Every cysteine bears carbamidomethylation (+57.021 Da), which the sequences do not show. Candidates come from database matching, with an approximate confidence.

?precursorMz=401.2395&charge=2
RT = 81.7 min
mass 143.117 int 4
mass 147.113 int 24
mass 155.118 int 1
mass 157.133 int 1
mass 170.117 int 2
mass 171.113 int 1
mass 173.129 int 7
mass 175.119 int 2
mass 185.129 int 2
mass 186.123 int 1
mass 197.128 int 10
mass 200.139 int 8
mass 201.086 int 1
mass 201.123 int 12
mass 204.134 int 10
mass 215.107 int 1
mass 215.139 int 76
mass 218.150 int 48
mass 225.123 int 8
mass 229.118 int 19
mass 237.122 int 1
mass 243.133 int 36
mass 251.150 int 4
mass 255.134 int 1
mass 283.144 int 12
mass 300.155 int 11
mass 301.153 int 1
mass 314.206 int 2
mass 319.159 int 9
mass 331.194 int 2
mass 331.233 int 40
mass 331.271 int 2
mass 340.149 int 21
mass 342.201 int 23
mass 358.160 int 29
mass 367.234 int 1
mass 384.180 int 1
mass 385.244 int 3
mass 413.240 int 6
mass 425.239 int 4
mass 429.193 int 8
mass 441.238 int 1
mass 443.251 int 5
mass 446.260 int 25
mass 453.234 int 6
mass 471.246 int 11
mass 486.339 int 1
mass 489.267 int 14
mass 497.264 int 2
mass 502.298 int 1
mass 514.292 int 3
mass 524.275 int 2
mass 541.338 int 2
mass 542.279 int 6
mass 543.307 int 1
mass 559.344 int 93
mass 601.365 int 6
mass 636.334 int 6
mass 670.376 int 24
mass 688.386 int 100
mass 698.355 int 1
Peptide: LEDLLAK
How sure: weak
Other candidates: IELDLAK [very weak]
Measured neutral mass: 800.464 Da
Marked peaks, taking the likeliest candidate:
mass 143.117 int 4 assignment none
mass 147.113 int 24 assignment y1
mass 155.118 int 1 assignment none
mass 157.133 int 1 assignment internal LA-CO
mass 170.117 int 2 assignment none
mass 171.113 int 1 assignment none
mass 173.129 int 7 assignment none
mass 175.119 int 2 assignment none
mass 185.129 int 2 assignment internal LA
mass 186.123 int 1 assignment none
mass 197.128 int 10 assignment none
mass 200.139 int 8 assignment y2-H2O
mass 201.086 int 1 assignment none
mass 201.123 int 12 assignment y2-NH3
mass 204.134 int 10 assignment none
mass 215.107 int 1 assignment none
mass 215.139 int 76 assignment a2
mass 218.150 int 48 assignment y2
mass 225.123 int 8 assignment b2-H2O
mass 229.118 int 19 assignment internal DL
mass 237.122 int 1 assignment none
mass 243.133 int 36 assignment b2
mass 251.150 int 4 assignment none
mass 255.134 int 1 assignment none
mass 283.144 int 12 assignment none
mass 300.155 int 11 assignment none
mass 301.153 int 1 assignment none
mass 314.206 int 2 assignment y3-NH3
mass 319.159 int 9 assignment none
mass 331.194 int 2 assignment none
mass 331.233 int 40 assignment y3
mass 331.271 int 2 assignment none
mass 340.149 int 21 assignment b3-H2O
mass 342.201 int 23 assignment internal DLL
mass 358.160 int 29 assignment b3
mass 367.234 int 1 assignment none
mass 384.180 int 1 assignment none
mass 385.244 int 3 assignment none
mass 413.240 int 6 assignment internal DLLA
mass 425.239 int 4 assignment none
mass 429.193 int 8 assignment none
mass 441.238 int 1 assignment none
mass 443.251 int 5 assignment a4
mass 446.260 int 25 assignment none
mass 453.234 int 6 assignment b4-H2O
mass 471.246 int 11 assignment b4
mass 486.339 int 1 assignment none
mass 489.267 int 14 assignment none
mass 497.264 int 2 assignment none
mass 502.298 int 1 assignment none
mass 514.292 int 3 assignment none
mass 524.275 int 2 assignment none
mass 541.338 int 2 assignment y5-H2O
mass 542.279 int 6 assignment none
mass 543.307 int 1 assignment none
mass 559.344 int 93 assignment y5
mass 601.365 int 6 assignment none
mass 636.334 int 6 assignment none
mass 670.376 int 24 assignment y6-H2O
mass 688.386 int 100 assignment y6
mass 698.355 int 1 assignment none

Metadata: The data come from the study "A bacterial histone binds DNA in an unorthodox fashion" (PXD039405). Recorded for this sample: organism: Bdellovibrio bacteriovorus; material: cells; extract: whole cell extract; method: Q Exactive, HCD, 120 min gradient. Cleavage enzyme: trypsin. Fragmented using HCD.